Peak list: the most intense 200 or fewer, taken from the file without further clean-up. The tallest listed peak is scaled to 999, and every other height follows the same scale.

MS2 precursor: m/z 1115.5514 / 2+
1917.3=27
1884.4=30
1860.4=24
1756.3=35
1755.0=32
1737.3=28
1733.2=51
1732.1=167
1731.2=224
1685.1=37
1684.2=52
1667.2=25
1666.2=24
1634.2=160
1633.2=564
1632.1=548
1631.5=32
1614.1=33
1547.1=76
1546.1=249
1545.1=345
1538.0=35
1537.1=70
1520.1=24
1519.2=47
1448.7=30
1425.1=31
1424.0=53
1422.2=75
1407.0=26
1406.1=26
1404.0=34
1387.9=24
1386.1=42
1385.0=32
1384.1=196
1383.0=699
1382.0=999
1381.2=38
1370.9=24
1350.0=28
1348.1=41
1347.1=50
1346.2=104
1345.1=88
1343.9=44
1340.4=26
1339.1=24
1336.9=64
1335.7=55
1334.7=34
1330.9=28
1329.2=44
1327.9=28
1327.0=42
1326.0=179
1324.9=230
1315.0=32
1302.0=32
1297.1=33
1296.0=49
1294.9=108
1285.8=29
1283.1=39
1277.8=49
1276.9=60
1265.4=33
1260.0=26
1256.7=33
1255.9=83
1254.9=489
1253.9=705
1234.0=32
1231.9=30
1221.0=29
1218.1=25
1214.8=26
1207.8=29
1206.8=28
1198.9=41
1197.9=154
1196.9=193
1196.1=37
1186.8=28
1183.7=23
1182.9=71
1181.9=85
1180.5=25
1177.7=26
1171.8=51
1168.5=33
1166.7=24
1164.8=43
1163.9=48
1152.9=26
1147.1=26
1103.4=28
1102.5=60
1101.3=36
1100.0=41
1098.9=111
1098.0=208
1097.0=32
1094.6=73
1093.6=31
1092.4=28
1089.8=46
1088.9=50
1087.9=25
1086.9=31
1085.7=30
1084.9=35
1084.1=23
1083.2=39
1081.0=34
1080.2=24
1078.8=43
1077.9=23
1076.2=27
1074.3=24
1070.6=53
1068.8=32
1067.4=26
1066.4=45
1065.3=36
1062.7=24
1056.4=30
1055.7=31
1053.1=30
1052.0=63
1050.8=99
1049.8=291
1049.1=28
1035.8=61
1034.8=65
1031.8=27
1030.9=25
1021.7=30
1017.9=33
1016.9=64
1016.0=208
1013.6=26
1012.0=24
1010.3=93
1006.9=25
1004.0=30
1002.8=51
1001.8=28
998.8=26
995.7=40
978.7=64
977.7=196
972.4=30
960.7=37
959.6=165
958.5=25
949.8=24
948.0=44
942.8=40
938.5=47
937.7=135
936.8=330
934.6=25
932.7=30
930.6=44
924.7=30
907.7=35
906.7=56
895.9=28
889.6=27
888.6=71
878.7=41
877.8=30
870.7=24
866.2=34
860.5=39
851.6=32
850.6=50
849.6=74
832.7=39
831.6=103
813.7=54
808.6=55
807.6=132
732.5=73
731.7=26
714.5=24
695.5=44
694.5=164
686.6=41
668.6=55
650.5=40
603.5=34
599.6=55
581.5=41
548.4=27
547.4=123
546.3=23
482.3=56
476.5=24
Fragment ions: y4 (476.5), y5 (547.4), y6 (694.5), y7 (807.6), y8 (936.8), y9 (1049.8), y10 (1196.9), y11 (1253.9), y12 (1324.9), y13 (1382.0), y14 (1545.1), y15 (1632.1), y16 (1731.2), y18 (1917.3), y19²⁺ (1016.0), b6 (599.6), b7 (686.6), b8 (849.6), b9 (906.7), b10 (977.7), b11 (1034.8), b12 (1181.9), b13 (1294.9), b14 (1424.0), b15 (1537.1), b16 (1684.2), b17 (1755.0), b6-H2O (581.5), b7-H2O (668.6), b8-H2O (831.6), b12-H2O (1163.9), b13-H2O (1276.9), b16-H2O (1666.2), a9 (878.7), y5 iso1 (548.4), y6 iso1 (695.5), y7 iso1 (808.6), b8-H2O iso1 (832.7), b8 iso1 (850.6), b9 iso1 (907.7), y8 iso1 (937.7), b10 iso1 (978.7), y9 iso1 (1050.8), b12-H2O iso1 (1164.8), b12 iso1 (1182.9), y10 iso1 (1197.9), y11 iso1 (1254.9), b13-H2O iso1 (1277.8), b13 iso1 (1296.0), y12 iso1 (1326.0), y13 iso1 (1383.0), b14 iso1 (1425.1), b15 iso1 (1538.0), y14 iso1 (1546.1), y15 iso1 (1633.2), b16-H2O iso1 (1667.2), b16 iso1 (1685.1), y16 iso1 (1732.1)
Peptide matches: {"EALGEVSYGAGFIELFAEEAK": "confident"}
Chemical formula: C102H152N22O34
Calculated mass: 2229.0841 Da
Intensity explained: 61%
Bonds covered: 15 of 20

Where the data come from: Sample from Selaginella moellendorffii. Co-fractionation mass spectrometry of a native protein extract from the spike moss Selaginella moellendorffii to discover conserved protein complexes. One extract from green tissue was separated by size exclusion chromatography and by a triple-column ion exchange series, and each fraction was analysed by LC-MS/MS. Experimental condition: run type: fraction series; material: green tissue; extract: native protein extract, size exclusion chromatography; fraction: SEC fraction 20. The enzyme used for digestion was trypsin. Spectrometer: Orbitrap Fusion Lumos. Fragments were measured at unit resolution, so match them within 0.5 m/z.